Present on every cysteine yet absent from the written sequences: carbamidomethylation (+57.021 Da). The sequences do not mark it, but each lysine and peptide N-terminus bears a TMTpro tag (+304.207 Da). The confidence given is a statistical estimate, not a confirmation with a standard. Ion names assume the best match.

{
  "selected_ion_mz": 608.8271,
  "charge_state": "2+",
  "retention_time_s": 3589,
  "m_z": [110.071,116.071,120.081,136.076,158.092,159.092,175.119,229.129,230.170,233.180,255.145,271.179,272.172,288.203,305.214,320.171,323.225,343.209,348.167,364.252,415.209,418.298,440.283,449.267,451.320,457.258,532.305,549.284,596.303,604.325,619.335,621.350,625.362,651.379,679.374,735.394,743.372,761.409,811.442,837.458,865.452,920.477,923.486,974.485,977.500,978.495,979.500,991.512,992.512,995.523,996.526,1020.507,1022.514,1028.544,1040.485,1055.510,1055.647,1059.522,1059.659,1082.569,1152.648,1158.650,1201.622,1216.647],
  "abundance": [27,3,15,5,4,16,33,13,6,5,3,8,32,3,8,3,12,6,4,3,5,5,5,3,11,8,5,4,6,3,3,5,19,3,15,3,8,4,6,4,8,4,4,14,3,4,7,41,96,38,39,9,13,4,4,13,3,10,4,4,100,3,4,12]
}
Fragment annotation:
  175.119 y1
  288.203 y2
  621.350 y4
  449.267 b2
  596.303 b3
  743.372 b4
  158.092 y1-17
  271.179 y2-17
  457.258 y3-17
  604.325 y4-17
  761.409 y6-64
  532.305 b3-64
  679.374 b4-64
  865.452 b5-64
  364.252 a1
  1216.647 precursor
  120.081 imm(F)
  159.092 imm(W)
  305.214 tag ion
Assignment: SGM[+15.9949]FWLR, fairly high
PTMs: oxidation on M3
Elemental formula: C50[13C]7H86N12[15N]2O13S
Mass error: +0.1 ppm
Share of listed intensity explained: 22%
Bonds covered: 5 of 6
Species: Rattus norvegicus
Order taken from the database: S1-G2

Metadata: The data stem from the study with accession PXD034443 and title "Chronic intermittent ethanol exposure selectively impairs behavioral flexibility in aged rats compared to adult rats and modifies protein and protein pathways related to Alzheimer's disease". Source organism: Rattus norvegicus. The sample: material: hippocampus; time: aged (70 weeks old at start); tmt mix: ethanol gavage and water gavage rats; fraction: 20. Protease used: trypsin. The data come from Q Exactive HF.